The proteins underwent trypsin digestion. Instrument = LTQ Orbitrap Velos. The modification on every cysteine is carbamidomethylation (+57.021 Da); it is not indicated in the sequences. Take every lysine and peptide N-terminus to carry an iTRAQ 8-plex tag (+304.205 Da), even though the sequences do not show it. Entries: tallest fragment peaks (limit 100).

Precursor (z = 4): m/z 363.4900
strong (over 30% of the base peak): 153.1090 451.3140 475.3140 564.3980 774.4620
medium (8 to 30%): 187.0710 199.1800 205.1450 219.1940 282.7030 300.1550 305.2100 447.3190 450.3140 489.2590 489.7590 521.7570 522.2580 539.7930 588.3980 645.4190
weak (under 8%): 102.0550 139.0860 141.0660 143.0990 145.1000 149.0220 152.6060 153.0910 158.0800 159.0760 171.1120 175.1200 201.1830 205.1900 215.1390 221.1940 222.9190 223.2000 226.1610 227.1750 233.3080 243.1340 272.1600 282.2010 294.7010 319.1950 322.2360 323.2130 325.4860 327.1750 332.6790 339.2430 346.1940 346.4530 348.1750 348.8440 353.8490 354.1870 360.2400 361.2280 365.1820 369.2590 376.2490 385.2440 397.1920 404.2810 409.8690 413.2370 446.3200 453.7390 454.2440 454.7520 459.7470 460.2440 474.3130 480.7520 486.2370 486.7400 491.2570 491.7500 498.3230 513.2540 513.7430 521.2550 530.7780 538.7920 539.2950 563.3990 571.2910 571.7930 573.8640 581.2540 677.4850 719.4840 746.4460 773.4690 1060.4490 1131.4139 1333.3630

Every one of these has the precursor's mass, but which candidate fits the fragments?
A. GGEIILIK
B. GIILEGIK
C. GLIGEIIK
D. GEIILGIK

GLIGEIIK, listed as C. Matched b and y fragment ions: 7 for A, 6 for B, 10 for C and 4 for D.

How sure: very strong, 98%
Explained peaks: 102.0550 Imm-E, 159.0760 internal-GE-CO, 171.1120 internal-IG, 187.0710 internal-GE, 199.1800 internal-LI-CO, 215.1390 internal-EI-CO, 226.1610 y1++, 227.1750 internal-LI, 243.1340 internal-EI, 282.7030 y2++, 300.1550 internal-IGE, 305.2100 tag ion, 339.2430 y3++, 413.2370 internal-LIGE, 447.3190 a2+, 451.3140 y1+, 475.3140 b2+, 564.3980 y2+, 588.3980 b3+, 645.4190 b4+, 677.4850 y3+, 774.4620 b5+